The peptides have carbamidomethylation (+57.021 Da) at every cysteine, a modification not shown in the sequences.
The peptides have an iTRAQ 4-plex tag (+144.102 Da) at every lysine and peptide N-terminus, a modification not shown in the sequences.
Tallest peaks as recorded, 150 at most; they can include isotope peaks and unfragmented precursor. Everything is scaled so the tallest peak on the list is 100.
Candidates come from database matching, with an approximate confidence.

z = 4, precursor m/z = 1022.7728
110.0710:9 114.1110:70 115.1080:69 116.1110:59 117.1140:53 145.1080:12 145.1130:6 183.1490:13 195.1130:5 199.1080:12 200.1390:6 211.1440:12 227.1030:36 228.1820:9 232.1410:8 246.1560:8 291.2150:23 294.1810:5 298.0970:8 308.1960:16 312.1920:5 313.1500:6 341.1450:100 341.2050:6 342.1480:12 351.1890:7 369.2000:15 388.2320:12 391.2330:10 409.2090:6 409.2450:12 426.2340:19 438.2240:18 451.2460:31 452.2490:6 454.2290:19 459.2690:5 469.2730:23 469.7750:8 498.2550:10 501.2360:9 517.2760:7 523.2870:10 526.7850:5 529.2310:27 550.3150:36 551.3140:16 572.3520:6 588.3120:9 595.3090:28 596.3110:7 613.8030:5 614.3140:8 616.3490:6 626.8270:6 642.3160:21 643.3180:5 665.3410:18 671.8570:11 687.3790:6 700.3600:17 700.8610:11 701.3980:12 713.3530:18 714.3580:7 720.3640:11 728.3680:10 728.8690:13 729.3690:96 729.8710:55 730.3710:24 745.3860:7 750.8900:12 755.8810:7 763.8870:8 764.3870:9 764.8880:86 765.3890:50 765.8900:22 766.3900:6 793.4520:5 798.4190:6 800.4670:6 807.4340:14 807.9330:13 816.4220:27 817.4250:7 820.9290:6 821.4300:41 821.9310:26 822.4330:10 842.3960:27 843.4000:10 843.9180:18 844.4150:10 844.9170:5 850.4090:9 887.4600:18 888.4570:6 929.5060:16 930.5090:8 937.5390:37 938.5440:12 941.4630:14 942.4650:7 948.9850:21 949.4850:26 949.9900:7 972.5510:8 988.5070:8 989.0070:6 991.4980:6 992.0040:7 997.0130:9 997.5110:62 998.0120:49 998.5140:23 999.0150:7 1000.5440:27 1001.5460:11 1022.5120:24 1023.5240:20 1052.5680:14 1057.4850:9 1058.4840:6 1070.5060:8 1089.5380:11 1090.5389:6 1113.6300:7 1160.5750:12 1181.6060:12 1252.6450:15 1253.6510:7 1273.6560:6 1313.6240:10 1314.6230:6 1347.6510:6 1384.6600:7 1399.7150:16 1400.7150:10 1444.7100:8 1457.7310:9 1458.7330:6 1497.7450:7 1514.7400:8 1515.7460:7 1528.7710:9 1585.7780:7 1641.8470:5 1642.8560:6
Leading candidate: SHCIAEVEKDAIPENLPPLTADFAEDKDVCK
Probability: 99%
PTMs: only the fixed ones
Error: -2.7 ppm
Explained intensity: 79%
Backbone bonds with an ion: 27 of 30
Protein: Albumin (ALB, P02769)
Location: 310-340
Observed mass: 4087.062 Da
Residues whose order the peaks leave open: P13-N15, P18-L19
Assigned peaks:
291.2150  y1 +K
451.2460  y2 +C
550.3150  y3 +V
665.3410  y4 +D
937.5390  y5 +K
469.2730  y5²⁺
1052.5680  y6 +D
526.7850  y6²⁺
1181.6060  y7 +E
1252.6450  y8 +A
626.8270  y8²⁺
1399.7150  y9 +F
700.3600  y9²⁺
1514.7400  y10 +D
1585.7780  y11 +A
843.9180  y12²⁺ +T
948.9850  y14²⁺ +PL
997.5110  y15²⁺ +P
816.4220  y19³⁺
232.1410  b1 +S
369.2000  b2 +H
529.2310  b3 +C
642.3160  b4 +I
713.3530  b5 +A
842.3960  b6 +E
941.4630  b7 +V
1070.5060  b8 +E
671.8570  b9²⁺ +K
1457.7310  b10 +D
729.3690  b10²⁺
1528.7710  b11 +A
764.8880  b11²⁺
1641.8470  b12 +I
821.4300  b12²⁺
991.4980  b15²⁺ +PEN
988.5070  y15-H2O²⁺
351.1890  b2-H2O
720.3640  b10-H2O²⁺
755.8810  b11-H2O²⁺
341.2050  a2
501.2360  a3
183.1490  int(IP-CO)
195.1130  int(PP)
199.1080  int(PE-CO)
211.1440  int(IP)
227.1030  int(PE)
294.1810  int(PLT-H2O)
298.0970  int(HC)
308.1960  int(LPP)
312.1920  int(PLT)
341.1450  int(PEN)
388.2320  int(KD)
409.2450  int(PPLT)
454.2290  int(IPEN)
459.2690  int(KDA)
498.2550  int(PLTAD)
517.2760  int(EKD)
572.3520  int(KDAI)
588.3120  int(EKDA)
595.3090  int(PPLTAD)
110.0710  imm H
145.1080  whole tag
114.1110  reporter
115.1080  reporter
116.1110  reporter
117.1140  reporter
342.1480  int(PEN) 13C
452.2490  y2 13C
469.7750  y5²⁺ 13C
551.3140  y3 13C
596.3110  int(PPLTAD) 13C
643.3180  b4 13C
700.8610  y9²⁺ 13C
714.3580  b5 13C
729.8710  b10²⁺ 13C
730.3710  b10²⁺ 13C2
765.3890  b11²⁺ 13C
765.8900  b11²⁺ 13C2
766.3900  b11²⁺ 13C3
821.9310  b12²⁺ 13C
822.4330  b12²⁺ 13C2
843.4000  b6 13C
844.4150  y12²⁺ 13C
844.9170  y12²⁺ 13C2
938.5440  y5 13C
942.4650  b7 13C
949.4850  y14²⁺ 13C
949.9900  y14²⁺ 13C2
989.0070  y15-H2O²⁺ 13C
992.0040  b15²⁺ 13C
998.0120  y15²⁺ 13C
998.5140  y15²⁺ 13C2
999.0150  y15²⁺ 13C3
1253.6510  y8 13C
1400.7150  y9 13C
1458.7330  b10 13C
1515.7460  y10 13C
1642.8560  b12 13C

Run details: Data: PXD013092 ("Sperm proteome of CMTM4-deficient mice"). The sample material stems from Mus musculus. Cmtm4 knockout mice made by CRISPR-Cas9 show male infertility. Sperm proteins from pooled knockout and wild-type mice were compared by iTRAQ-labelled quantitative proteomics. Sample conditions: material: sperm; itraq mix: Cmtm4 knockout and wild type. The peptides come from proteins digested with trypsin. Run on Q Exactive.